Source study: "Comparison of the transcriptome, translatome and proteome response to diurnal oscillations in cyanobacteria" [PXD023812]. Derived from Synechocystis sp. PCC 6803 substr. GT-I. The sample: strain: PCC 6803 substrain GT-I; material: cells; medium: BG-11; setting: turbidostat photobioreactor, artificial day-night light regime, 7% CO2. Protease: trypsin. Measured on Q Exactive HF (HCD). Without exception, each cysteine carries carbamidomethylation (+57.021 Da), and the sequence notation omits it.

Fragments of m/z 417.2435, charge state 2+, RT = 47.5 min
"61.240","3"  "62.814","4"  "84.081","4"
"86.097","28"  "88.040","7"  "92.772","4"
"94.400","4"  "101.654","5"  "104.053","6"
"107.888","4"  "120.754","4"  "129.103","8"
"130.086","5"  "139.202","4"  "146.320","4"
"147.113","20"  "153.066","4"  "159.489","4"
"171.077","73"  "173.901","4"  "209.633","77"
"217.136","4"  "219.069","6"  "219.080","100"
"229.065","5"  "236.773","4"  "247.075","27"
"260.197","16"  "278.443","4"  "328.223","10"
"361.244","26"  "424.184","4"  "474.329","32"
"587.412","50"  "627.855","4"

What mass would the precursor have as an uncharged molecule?
In daltons, 832.472, from (m/z − 1.00728) × 2.

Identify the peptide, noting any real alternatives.
DMLLTLK
Probability correct: 0.99

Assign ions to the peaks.
84.081: K-NH3 immonium, 86.097: L/I immonium, 88.040: a1, 104.053: M immonium, 129.103: y1-H2O, 130.086: y1-NH3, 147.113: y1, 219.080: a2, 229.065: b2-H2O, 247.075: b2, 260.197: y2, 328.223: internal LLT, 361.244: y3, 474.329: y4, 587.412: y5

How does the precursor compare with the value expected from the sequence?
The m/z calculates to 417.2437, so the error is -0.5 ppm.

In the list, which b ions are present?
b2.

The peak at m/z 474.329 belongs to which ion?
Ion: y4. m/z: 474.329. Corresponds to the last 4 residues (LTLK), charge 1+.

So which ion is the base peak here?
Ion: a2. m/z: 219.080. Corresponds to the first 2 residues (DM), charge 1+, minus CO.